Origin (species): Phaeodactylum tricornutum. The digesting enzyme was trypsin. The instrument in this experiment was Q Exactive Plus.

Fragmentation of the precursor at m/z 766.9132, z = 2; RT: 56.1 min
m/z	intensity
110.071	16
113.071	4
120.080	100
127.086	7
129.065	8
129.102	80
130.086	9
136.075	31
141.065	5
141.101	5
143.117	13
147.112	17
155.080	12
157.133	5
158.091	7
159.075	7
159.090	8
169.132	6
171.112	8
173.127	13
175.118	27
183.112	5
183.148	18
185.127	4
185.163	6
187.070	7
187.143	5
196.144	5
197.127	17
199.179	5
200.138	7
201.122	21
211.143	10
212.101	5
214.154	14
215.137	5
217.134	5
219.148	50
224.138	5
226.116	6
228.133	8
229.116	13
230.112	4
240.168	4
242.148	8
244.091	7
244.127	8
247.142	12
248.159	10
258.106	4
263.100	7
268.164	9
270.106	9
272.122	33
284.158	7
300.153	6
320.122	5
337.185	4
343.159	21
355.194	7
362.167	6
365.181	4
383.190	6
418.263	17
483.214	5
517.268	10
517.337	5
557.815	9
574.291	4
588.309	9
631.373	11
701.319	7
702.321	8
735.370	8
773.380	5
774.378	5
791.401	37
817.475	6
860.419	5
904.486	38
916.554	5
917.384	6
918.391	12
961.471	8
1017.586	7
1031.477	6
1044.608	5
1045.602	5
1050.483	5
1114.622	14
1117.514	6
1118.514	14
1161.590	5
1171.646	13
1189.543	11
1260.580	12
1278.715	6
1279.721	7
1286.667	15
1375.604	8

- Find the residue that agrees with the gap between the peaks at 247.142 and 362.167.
  gap=115.025; residue=aspartate (D); residue mass=115.027

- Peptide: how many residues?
  The peptide has 14 residues.

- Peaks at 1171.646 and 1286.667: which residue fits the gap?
  Subtraction gives 115.021, which matches the residue mass of aspartate (D) (115.027).

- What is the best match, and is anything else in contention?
  VFDGPIIC[Carbamidomethyl]NVGLTK (very strong)

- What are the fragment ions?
  147.112: y1, 248.159: y2, 418.263: y4, 517.337: y5, 631.373: y6, 791.401: y7, 904.486: y8, 1114.622: y10, 557.815: y10 2+, 1171.646: y11, 1286.667: y12, 247.142: b2, 362.167: b3, 129.102: y1-H2O, 130.086: y1-NH3, 774.378: y7-NH3, 219.148: a2, 268.164: GPI internal, 270.106: DGP internal, 320.122: FDG internal, 383.190: DGPI internal, 120.080: F immonium